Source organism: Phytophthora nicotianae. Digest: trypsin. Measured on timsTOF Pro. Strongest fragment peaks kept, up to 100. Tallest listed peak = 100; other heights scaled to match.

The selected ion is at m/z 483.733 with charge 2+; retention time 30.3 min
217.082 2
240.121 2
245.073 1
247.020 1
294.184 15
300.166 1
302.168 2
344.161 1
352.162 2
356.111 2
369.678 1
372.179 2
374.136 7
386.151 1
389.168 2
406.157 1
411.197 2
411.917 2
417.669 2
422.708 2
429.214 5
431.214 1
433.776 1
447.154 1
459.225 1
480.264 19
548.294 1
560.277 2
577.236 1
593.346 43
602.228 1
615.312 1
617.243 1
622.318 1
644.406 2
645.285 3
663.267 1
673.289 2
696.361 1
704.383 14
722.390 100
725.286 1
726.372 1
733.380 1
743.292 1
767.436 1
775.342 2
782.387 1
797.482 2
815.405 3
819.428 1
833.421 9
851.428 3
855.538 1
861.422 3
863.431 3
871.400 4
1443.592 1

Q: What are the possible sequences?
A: DEELWFK
Probability correct: 0.99

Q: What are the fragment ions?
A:
217.082,a2
245.073,b2
294.184,y2
356.111,b3-H2O
372.179,int EEL
429.214,int ELW
480.264,y3
593.346,y4
673.289,b5
704.383,y5-H2O
722.390,y5
833.421,y6-H2O
851.428,y6

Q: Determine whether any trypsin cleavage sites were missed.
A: It has none.